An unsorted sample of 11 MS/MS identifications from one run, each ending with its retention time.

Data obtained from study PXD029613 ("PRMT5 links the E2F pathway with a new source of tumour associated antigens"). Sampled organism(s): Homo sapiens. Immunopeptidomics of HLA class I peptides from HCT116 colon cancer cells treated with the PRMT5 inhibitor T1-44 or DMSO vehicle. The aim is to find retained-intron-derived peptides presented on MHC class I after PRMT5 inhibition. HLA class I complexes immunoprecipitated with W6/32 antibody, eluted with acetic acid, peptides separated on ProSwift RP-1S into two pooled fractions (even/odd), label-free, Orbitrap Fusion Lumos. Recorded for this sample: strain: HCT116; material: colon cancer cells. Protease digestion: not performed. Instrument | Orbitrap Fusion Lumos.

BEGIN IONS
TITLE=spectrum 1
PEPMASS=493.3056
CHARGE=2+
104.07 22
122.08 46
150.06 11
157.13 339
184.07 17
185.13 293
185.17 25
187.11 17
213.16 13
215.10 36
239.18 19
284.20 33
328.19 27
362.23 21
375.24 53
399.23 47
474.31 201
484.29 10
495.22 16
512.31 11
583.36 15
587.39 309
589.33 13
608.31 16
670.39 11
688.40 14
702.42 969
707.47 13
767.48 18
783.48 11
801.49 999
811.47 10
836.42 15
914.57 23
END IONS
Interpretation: ALVDIVRSL (99%)
Ion assignments:
157.13  a_2
185.13  b_2
185.17  internal LV-CO
187.11  internal VD-CO
213.16  internal LV
215.10  internal VD
284.20  b_3
328.19  internal LVD
375.24  y_3
399.23  b_4
474.31  y_4
484.29  internal DIVR
512.31  b_5
587.39  y_5
702.42  y_6
767.48  b_7
783.48  y_7-H2O
801.49  y_7
914.57  y_8
RT (min): 80.0

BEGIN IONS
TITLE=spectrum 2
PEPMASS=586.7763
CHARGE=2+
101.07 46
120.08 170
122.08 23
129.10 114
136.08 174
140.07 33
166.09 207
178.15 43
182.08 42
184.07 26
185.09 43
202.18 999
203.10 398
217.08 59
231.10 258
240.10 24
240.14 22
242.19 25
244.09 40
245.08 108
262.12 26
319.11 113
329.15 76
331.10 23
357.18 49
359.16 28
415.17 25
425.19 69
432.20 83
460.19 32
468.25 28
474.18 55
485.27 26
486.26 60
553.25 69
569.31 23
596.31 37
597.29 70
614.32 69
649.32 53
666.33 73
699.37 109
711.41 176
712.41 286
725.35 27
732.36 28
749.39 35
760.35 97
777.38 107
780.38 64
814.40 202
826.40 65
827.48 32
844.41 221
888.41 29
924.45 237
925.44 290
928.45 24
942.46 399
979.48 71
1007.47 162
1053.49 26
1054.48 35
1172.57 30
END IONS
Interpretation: TEQDLKEYF (99%)
Ion assignments:
101.07  Q immonium
120.08  F immonium
136.08  Y immonium
166.09  y_1
203.10  a_2
231.10  b_2
242.19  internal LK
244.09  internal QD
329.15  y_2
357.18  internal QDL
359.16  b_3
474.18  b_4
485.27  internal QDLK
486.26  internal DLKE
699.37  y_5
814.40  y_6
826.40  b_7-H2O
844.41  b_7
924.45  y_7-H2O
925.44  y_7-NH3
942.46  y_7
979.48  a_8
1007.47  b_8
1053.49  y_8-H2O
1054.48  y_8-NH3
RT (min): 59.7

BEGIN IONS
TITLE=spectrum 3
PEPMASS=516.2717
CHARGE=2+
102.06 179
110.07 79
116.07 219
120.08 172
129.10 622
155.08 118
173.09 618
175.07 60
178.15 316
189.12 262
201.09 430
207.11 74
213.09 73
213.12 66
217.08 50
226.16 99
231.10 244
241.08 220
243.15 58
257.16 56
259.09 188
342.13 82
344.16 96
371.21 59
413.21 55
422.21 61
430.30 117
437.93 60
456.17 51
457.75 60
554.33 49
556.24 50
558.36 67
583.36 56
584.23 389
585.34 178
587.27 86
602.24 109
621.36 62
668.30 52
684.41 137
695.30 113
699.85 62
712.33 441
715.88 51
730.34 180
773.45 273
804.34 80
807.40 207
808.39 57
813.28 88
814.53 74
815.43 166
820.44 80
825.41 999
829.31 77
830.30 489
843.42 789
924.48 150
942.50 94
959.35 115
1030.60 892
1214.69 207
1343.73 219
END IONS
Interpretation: EETNQKLVA (99%)
Ion assignments:
102.06  a_1
189.12  y_2
231.10  a_2
241.08  b_2-H2O
257.16  internal QK
259.09  b_2
342.13  b_3-H2O
344.16  internal TNQ
371.21  internal NQK
413.21  b_7-H2O++
422.21  b_7++
430.30  y_4
456.17  b_4-H2O
558.36  y_5
584.23  b_5-H2O
602.24  b_5
712.33  b_6-H2O
730.34  b_6
773.45  y_7
815.43  a_7
825.41  b_7-H2O
843.42  b_7
924.48  b_8-H2O
942.50  b_8
RT (min): 32.4

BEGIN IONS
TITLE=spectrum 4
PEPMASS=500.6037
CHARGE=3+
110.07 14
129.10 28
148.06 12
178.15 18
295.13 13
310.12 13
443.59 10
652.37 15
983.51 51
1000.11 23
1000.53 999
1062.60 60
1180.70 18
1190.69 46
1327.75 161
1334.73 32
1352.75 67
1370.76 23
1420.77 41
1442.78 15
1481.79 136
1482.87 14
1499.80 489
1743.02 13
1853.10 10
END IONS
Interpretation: GDHKPQGKKTKFE (99%)
Ion assignments:
110.07  H immonium
148.06  y_1
295.13  y_2
310.12  b_3
652.37  y_5
1062.60  y_9
1190.69  y_10
1327.75  y_11
1334.73  b_12-H2O
1352.75  b_12
1442.78  y_12
1499.80  precursor
RT (min): 21.0

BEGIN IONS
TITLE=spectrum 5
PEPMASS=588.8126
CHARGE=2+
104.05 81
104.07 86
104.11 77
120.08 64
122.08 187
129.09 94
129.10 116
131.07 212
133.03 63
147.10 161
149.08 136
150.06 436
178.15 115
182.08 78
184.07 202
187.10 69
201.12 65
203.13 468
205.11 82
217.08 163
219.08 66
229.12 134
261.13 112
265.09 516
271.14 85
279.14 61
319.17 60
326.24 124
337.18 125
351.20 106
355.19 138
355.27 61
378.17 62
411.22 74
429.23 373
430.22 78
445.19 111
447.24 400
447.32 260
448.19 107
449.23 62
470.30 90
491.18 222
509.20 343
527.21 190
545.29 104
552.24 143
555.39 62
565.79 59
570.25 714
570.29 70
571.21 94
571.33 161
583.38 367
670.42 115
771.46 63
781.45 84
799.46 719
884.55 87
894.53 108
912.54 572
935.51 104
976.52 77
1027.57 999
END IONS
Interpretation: KLLDISELDM (99%)
Ion assignments:
104.05  M immonium
150.06  y_1
265.09  y_2
355.27  b_3
378.17  y_3
445.19  internal DISE
470.30  b_4
555.39  a_5
583.38  b_5
670.42  b_6
771.46  a_7
781.45  b_7-H2O
799.46  b_7
884.55  a_8
894.53  b_8-H2O
912.54  b_8
1027.57  b_9
RT (min): 79.1

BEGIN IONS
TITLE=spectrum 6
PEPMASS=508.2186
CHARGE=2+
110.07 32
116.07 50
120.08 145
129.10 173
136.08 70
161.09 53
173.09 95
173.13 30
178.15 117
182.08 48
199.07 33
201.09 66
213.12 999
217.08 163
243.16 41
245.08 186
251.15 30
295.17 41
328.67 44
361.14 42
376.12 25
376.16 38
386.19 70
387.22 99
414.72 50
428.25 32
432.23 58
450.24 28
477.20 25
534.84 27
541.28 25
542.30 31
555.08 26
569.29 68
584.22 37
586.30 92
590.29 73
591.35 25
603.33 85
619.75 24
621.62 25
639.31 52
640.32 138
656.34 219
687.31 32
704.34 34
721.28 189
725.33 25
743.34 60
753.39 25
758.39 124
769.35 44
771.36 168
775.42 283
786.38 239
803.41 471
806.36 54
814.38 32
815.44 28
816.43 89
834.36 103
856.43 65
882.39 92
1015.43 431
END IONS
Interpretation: DEMAHHLY (99%)
Ion assignments:
110.07  H immonium
136.08  Y immonium
182.08  y_1
217.08  a_2
245.08  b_2
295.17  y_2
361.14  b_6++
376.12  b_3
386.19  y_6++
432.23  y_3
477.20  internal MAHH
569.29  y_4
584.22  b_5
640.32  y_5
721.28  b_6
771.36  y_6
806.36  a_7
834.36  b_7
882.39  y_7-H2O
1015.43  precursor
Probable co-eluting peptide: AEKVNNFPP, charge 2, m/z 508.26; its peaks: y_1 116.07, b_2 201.09, y_2 213.12, b_4 428.25, b_5 542.30, b_6 656.34, b_7 803.41, y_7 815.44
RT (min): 38.4

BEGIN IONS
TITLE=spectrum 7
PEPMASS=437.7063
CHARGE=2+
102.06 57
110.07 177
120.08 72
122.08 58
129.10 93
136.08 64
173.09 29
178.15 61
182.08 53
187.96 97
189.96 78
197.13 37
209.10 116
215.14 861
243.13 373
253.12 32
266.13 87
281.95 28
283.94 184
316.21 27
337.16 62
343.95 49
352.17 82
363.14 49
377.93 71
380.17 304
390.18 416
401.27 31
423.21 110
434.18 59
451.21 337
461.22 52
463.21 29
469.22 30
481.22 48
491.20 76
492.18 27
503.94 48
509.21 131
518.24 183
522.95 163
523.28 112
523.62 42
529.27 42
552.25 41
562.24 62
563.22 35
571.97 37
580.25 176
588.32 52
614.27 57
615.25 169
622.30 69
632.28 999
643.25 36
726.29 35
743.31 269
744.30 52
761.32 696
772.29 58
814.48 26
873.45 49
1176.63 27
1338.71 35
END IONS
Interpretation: LENGAHAY (99%)
Ion assignments:
102.06  E immonium
110.07  H immonium
136.08  Y immonium
182.08  y_1
209.10  internal AH
215.14  a_2
243.13  b_2
253.12  y_2
266.13  internal GAH
337.16  internal GAHA
380.17  internal NGAH
390.18  y_3
461.22  y_4
518.24  y_5
615.25  y_6-NH3
622.30  b_6
632.28  y_6
743.31  y_7-H2O
744.30  y_7-NH3
761.32  y_7
RT (min): 29.5

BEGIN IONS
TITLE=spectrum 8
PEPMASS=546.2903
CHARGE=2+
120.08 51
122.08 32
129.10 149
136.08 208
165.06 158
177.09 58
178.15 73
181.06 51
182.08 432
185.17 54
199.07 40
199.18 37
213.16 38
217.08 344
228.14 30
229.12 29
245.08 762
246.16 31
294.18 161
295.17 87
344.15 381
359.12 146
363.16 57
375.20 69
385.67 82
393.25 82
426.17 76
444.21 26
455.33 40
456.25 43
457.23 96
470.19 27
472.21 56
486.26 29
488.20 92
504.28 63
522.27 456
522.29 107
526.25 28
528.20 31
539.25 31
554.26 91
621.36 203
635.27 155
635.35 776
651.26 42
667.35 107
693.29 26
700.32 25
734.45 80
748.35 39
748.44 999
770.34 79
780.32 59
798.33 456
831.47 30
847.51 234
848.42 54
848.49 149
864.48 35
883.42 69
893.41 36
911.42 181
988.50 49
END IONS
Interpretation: DEVLLFERA (99%)
Ion assignments:
120.08  F immonium
185.17  internal VL-CO
213.16  internal VL
217.08  a_2
229.12  internal EV
245.08  b_2
246.16  y_2
344.15  b_3
375.20  y_3
457.23  b_4
522.27  y_4
635.35  y_5
748.44  y_6
847.51  y_7
Probable co-eluting peptide: DENLVEVKF, charge 2, m/z 546.78; its peaks: y_2 294.18, b_3 359.12, y_3 393.25, b_4 472.21, y_4 522.29, y_5 621.36, b_6 700.32, y_6 734.45, y_7 848.49
RT (min): 70.2

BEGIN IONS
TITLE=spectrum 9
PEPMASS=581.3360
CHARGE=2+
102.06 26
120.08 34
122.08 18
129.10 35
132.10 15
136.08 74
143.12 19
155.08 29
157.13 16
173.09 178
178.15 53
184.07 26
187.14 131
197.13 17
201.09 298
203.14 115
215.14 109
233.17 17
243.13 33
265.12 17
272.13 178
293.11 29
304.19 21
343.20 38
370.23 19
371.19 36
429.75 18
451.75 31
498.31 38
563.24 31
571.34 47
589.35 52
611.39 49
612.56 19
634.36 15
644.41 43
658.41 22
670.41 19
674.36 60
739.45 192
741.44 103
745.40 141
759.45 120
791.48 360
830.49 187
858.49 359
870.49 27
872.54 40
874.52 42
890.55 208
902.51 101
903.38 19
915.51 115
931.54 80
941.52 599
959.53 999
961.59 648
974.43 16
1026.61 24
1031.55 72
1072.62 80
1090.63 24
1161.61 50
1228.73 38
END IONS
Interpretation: AEAVFRAITIA (99%)
Ion assignments:
102.06  E immonium
120.08  F immonium
173.09  a_2
187.14  internal IT-CO
197.13  internal IT-H2O
201.09  b_2
203.14  y_2
215.14  internal IT
272.13  b_3
304.19  y_3
343.20  a_4
371.19  b_4
429.75  b_8++
644.41  y_6
674.36  b_6
745.40  b_7
791.48  y_7
830.49  a_8
858.49  b_8
872.54  y_8-H2O
890.55  y_8
931.54  a_9
941.52  b_9-H2O
959.53  b_9
961.59  y_9
1072.62  b_10
1090.63  y_10
RT (min): 65.9

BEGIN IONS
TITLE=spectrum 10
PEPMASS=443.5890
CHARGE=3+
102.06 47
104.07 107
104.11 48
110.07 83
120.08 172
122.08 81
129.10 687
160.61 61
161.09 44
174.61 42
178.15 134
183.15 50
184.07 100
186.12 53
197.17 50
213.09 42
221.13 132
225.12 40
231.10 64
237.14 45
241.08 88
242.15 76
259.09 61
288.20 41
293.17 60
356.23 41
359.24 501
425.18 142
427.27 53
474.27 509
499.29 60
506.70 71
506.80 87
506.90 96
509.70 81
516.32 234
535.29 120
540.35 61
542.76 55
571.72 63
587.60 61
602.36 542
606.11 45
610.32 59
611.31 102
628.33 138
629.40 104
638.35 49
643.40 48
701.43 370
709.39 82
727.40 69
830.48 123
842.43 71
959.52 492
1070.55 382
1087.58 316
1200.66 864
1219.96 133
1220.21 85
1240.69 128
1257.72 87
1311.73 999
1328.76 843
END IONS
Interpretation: KLQEEVKDLRA (99%)
Ion assignments:
102.06  E immonium
231.10  internal EE-CO
241.08  internal EE-H2O
242.15  internal LQ
259.09  internal EE
293.17  y_5-NH3++
359.24  y_3
474.27  y_4
499.29  b_4
535.29  y_9-H2O++
602.36  y_5
610.32  b_5-H2O
611.31  b_5-NH3
628.33  b_5
701.43  y_6
709.39  b_6-H2O
727.40  b_6
830.48  y_7
959.52  y_8
1070.55  y_9-NH3
1087.58  y_9
1200.66  y_10
1328.76  precursor
RT (min): 35.5

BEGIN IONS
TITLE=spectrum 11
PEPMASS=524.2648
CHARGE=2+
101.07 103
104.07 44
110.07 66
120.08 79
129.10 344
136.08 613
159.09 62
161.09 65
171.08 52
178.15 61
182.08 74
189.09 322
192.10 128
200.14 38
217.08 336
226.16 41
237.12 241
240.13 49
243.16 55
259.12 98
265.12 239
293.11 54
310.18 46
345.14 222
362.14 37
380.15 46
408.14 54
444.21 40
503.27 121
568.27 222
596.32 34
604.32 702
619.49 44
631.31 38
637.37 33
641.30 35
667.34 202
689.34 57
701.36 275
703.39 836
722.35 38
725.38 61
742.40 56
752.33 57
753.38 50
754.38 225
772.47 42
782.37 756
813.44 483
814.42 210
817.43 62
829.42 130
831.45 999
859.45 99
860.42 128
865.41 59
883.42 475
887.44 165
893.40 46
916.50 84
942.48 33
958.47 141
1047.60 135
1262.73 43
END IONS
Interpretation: SEQVTRWAA (99%)
Ion assignments:
101.07  Q immonium
159.09  W immonium
161.09  y_2
189.09  a_2
217.08  b_2
345.14  b_3
444.21  b_4
503.27  y_4
604.32  y_5
701.36  b_6
703.39  y_6
813.44  y_7-H2O
814.42  y_7-NH3
831.45  y_7
859.45  a_7
887.44  b_7
942.48  y_8-H2O
958.47  b_8
RT (min): 41.7